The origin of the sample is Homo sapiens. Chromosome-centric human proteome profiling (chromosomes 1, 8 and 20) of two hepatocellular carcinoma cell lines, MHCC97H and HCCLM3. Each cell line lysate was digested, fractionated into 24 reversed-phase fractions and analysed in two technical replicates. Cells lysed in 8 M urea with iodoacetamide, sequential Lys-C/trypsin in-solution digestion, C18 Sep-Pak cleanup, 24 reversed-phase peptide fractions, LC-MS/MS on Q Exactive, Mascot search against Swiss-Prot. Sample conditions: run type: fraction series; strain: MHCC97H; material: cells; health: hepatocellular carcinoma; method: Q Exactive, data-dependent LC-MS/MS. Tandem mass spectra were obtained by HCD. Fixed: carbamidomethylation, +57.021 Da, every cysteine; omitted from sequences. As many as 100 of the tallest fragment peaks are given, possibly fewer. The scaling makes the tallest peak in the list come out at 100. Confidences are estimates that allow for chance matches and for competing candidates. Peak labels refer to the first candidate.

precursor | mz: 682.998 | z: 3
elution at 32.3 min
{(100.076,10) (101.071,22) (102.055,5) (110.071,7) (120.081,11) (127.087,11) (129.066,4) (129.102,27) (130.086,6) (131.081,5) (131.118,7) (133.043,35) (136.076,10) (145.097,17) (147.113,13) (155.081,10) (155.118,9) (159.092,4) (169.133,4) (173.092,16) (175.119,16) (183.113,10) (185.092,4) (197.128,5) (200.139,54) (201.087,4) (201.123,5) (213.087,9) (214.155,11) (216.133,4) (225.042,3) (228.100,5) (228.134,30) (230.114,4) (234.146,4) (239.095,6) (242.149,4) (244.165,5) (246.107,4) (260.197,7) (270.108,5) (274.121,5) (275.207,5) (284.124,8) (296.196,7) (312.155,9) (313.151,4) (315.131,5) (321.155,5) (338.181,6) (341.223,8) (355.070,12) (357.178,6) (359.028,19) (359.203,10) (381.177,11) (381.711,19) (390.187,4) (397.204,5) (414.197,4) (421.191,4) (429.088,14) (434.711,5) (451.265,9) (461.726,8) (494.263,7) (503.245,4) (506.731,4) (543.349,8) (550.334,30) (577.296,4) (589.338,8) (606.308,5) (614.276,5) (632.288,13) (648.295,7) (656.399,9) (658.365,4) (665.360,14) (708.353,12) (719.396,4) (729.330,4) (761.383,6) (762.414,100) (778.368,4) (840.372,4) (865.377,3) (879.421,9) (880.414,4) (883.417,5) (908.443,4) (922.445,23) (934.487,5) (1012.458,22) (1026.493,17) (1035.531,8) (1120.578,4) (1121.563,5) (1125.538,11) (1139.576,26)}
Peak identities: 175.12 -> y1 +R | 338.18 -> y2 +Y | 451.27 -> y3 +L | 550.33 -> y4 +V | 665.36 -> y5 +D | 762.41 -> y6 +P | 381.71 -> y6^2+ | 922.45 -> y7 +C | 461.73 -> y7^2+ | 1035.53 -> y8 +L | 708.35 -> y12^2+ | 173.09 -> b2 +AT | 503.25 -> b5 +DSK | 632.29 -> b6 +E | 883.42 -> b9 +PPG | 1012.46 -> b10 +E | 506.73 -> b10^2+ | 1125.54 -> b11 +L | 321.16 -> y2-NH3 | 155.08 -> b2-H2O | 270.11 -> b3-H2O | 614.28 -> b6-H2O | 145.10 -> a2 | 284.12 -> PGE internal | 312.16 -> PDV internal | 381.18 -> EPPG internal | 494.26 -> PPGEL internal | 102.06 -> imm(E) | 133.04 -> imm(C(cam)) | 136.08 -> imm(Y)
Peptide: ATDSKEPPGELCPDVLYR (very strong)
Modifications: only the fixed ones | Calculated mass: 2045.9728 Da | Explained intensity: 44% | Bonds covered: 12 of 17 | Taxon: Homo sapiens | Precursor neutral mass: 2045.972 Da | Order taken from the database: A1-T2, D3-K5, P7-G9